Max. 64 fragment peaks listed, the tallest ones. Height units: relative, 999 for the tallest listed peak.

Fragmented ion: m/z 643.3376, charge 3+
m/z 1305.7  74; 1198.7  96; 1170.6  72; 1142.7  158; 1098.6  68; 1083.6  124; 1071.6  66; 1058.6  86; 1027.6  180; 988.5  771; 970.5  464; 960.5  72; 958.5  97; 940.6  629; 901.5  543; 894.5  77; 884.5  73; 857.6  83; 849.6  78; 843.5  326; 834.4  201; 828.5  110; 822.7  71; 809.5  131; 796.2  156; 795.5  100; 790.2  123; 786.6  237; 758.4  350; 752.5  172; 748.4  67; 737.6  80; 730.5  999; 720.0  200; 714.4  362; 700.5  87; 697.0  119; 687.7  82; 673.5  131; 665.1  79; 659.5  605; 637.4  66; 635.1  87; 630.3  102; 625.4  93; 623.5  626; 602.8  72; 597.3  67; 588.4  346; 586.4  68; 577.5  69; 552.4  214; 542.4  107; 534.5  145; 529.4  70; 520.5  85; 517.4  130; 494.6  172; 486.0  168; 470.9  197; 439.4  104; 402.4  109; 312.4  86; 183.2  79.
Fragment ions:
402.4  y3 +NLR
517.4  y4 +D
588.4  y5 +A
659.5  y6 +A
730.5  y7 +A
843.5  y8 +I
940.6  y9 +P
470.9  y9^2
1027.6  y10 +S
1142.7  y11 +D
1305.7  y12 +Y
439.4  b4
552.4  b5 +L
623.5  b6 +A
312.4  b6^2
786.6  b7 +Y
901.5  b8 +D
988.5  b9 +S
1198.7  b11 +PI
884.5  b8-NH3
970.5  b9-H2O
486.0  b9-H2O^2
534.5  b10-H2O^2 or b5-H2O
637.4  precursor-H2O^3
Shortlist:
1. RAPNLAYDSPIAAADNLR (confidence 0.99)
PTMs: none; Elemental formula: C83H134N26O27; Theoretical neutral mass: 1926.9912 Da; Bonds covered: 12 of 17; Observed mass: 1926.991 Da

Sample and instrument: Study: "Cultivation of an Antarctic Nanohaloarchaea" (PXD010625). Sample conditions: run type: fraction series; organism: Candidatus Nanohaloarchaeum antarcticus with Halorubrum lacusprofundi (enrichment co-culture); material: cells (whole cell protein extract); extract: SDS-PAGE gel slice, in-gel trypsin digest; fraction: gel slice 52-95 kDa. Proteolysis: trypsin. Instrument = Orbitrap Fusion Lumos. Fragment tolerance: 0.5 m/z.